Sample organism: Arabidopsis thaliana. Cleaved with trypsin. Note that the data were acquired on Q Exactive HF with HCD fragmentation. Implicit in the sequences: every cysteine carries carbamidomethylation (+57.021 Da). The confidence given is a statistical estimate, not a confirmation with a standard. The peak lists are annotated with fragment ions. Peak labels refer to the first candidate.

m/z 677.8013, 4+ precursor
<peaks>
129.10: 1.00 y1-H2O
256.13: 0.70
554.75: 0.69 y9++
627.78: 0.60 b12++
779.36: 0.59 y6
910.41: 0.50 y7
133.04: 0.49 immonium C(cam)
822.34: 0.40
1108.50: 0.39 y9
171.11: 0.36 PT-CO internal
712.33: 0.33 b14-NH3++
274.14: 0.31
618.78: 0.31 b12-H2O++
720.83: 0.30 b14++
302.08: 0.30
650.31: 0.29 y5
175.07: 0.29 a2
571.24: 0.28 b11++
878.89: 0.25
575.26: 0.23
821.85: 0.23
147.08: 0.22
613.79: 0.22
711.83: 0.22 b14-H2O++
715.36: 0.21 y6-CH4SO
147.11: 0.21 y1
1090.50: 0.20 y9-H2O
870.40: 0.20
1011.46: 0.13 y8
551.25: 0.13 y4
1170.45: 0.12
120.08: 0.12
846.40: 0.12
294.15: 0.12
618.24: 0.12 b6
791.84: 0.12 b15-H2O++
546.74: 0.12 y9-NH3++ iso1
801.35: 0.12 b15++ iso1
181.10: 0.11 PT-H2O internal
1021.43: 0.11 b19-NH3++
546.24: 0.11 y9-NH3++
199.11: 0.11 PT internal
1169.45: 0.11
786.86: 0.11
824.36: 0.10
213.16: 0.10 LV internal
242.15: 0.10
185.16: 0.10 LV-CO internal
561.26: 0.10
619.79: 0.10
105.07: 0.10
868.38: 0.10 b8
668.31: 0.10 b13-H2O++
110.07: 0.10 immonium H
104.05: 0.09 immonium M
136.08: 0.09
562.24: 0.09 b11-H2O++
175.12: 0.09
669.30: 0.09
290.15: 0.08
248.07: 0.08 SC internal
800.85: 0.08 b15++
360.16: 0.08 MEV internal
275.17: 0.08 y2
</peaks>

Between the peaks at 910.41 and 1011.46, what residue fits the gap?
Gap 101.05: threonine (T), residue mass 101.05.

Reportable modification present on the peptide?
Yes, the peptide bears oxidation on M21.

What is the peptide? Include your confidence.
DSKGDDLHGESLVSCPTMEVM[Oxidation]EQK
Estimated confidence: 99%
Other candidates: -

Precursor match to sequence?
The calculated m/z equals 677.8017; accordingly, the error equals -0.5 ppm.

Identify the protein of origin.
Chromatin structure-remodeling complex protein SYD (SYD, F4IHS2), residues 2492 to 2515; the same sequence is also encoded elsewhere (other genes: 4).